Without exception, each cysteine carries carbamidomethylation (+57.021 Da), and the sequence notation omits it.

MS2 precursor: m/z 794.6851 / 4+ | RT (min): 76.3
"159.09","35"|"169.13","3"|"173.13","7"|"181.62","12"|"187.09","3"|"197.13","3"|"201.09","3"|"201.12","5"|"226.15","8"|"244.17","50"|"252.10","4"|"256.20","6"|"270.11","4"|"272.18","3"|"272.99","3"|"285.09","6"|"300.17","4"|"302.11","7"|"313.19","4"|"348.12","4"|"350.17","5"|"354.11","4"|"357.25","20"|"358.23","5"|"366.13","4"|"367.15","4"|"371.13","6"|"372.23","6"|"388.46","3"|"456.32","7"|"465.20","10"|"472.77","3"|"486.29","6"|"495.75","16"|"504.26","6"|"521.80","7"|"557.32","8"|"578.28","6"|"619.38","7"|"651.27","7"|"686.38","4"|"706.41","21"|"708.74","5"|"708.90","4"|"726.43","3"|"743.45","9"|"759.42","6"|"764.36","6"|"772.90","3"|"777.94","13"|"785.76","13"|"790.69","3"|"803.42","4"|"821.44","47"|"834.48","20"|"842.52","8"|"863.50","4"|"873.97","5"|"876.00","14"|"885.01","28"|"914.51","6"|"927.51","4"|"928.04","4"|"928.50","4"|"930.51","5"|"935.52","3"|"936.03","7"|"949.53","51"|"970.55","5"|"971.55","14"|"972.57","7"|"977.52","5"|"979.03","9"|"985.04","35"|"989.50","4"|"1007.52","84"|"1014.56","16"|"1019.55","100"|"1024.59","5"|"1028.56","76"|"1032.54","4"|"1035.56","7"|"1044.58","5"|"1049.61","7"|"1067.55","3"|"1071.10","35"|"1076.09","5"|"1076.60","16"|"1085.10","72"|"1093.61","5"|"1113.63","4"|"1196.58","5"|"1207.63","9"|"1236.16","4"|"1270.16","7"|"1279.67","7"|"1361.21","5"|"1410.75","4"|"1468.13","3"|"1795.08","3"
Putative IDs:
1) FVIRNIVEAAAVRDITEASIWDSYVLPK [firm]
Chemical formula: C146H231N37O42; Mass error: +1.1 ppm; Explained intensity: 74%; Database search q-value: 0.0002; Observed mass: 3174.711 Da; Stretches of unproven order: F1-I6, A11-D14, P27-K28
Explained peaks: 159.09 is W immonium; 173.13 is int SI-CO; 201.09 is int EA; 201.12 is int SI; 226.15 is y2-H2O; 244.17 is y2; 272.18 is int IW-CO; 300.17 is int IW; 302.11 is int WD; 313.19 is int AAAV; 348.12 is int DSY-H2O; 350.17 is int SYV; 357.25 is y3; 366.13 is int DSY; 372.23 is b6²⁺; 456.32 is y4; 465.20 is int DSYV; 486.29 is b8²⁺; 495.75 is y8-NH3²⁺; 504.26 is y8²⁺; 521.80 is b9²⁺; 557.32 is b10²⁺; 619.38 is y5; 706.41 is y6; 726.43 is b6-NH3; 743.45 is b6; 777.94 is b14²⁺; 785.76 is b21³⁺; 803.42 is y7-H2O; 821.44 is y7; 834.48 is b15²⁺; 842.52 is b7; 876.00 is b16-H2O²⁺; 885.01 is b16²⁺; 949.53 is b17²⁺; 985.04 is b18²⁺; 989.50 is y8-H2O; 1007.52 is y8; 1019.55 is b19-H2O²⁺; 1024.59 is b9-H2O; 1028.56 is b19²⁺; 1076.09 is b20-H2O²⁺; 1076.60 is b20-NH3²⁺; 1085.10 is b20²⁺; 1113.63 is b10; 1207.63 is y10; 1270.16 is b23-H2O²⁺

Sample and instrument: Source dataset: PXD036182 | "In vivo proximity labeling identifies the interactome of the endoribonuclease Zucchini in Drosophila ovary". Sample organism: Drosophila melanogaster. The sample: material: ovary; extract: streptavidin-enriched biotinylated peptides. Cleavage enzyme: trypsin. The peptide ions were fragmented by HCD; the mass spectrometer was Orbitrap Eclipse.